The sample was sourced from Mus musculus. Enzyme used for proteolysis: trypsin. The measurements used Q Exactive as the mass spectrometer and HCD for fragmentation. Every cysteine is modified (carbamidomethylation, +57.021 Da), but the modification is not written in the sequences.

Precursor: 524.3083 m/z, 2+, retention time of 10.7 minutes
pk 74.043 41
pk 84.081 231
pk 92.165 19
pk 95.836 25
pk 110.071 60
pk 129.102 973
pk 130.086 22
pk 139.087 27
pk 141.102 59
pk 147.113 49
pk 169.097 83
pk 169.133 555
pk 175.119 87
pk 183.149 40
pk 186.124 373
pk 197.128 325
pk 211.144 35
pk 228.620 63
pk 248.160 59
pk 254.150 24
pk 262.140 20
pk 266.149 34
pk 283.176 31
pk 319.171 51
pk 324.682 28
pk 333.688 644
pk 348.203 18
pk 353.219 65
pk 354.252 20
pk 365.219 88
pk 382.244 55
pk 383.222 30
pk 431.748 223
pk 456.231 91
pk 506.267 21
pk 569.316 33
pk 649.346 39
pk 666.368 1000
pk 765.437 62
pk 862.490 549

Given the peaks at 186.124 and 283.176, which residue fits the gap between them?
Measured gap 97.052 versus residue mass 97.053: a match to proline (P).

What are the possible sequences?
- GKPVPIHGSR: very strong, 99%

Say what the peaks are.
mz,ion
175.119,y1+
319.171,y3+
456.231,y4+
569.316,y5+
666.368,y6+
333.688,y6++
765.437,y7+
383.222,y7++
862.490,y8+
431.748,y8++
186.124,b2+
283.176,b3+
382.244,b4+
649.346,y6-NH3+
324.682,y6-H2O++
169.097,b2-NH3+
266.149,b3-NH3+
354.252,a4+
169.133,internal PV-CO
183.149,internal PI-CO
197.128,internal PV
211.144,internal PI
348.203,internal PIH
84.081,K-NH3 immonium
110.071,H immonium

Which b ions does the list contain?
b2, b3 and b4.